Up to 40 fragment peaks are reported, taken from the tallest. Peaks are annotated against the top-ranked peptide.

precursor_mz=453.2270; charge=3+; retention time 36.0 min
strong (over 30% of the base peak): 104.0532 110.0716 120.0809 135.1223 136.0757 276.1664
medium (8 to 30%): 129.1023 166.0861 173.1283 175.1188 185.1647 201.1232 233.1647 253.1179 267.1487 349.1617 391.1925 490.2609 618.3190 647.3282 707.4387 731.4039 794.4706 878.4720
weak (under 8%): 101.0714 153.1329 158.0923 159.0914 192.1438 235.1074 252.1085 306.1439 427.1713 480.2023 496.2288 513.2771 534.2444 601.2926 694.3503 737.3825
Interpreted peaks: 101.0714 immonium Q | 104.0532 immonium M | 110.0716 immonium H | 120.0809 immonium F | 158.0923 y1-NH3 | 175.1188 y1 | 252.1085 internal NH | 276.1664 y2 | 349.1617 internal PNH | 391.1925 y3 | 480.2023 b4 | 490.2609 y4 | 496.2288 internal PNHF | 601.2926 y5-NH3 | 618.3190 y5 | 731.4039 y6 | 878.4720 y7
Peptide call: MPNHFLQVDTR, probability 0.99
Calculated monoisotopic mass: 1356.6609 Da
Share of listed intensity explained: 58%
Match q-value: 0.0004
Order not shown by the fragments: M1-H4

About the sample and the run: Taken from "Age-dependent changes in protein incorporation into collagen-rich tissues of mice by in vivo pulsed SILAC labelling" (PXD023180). Taxon: Mus musculus. The sample: treatment: pulsed SILAC heavy lysine diet. Digestion: trypsin. Precursor fragmentation: HCD.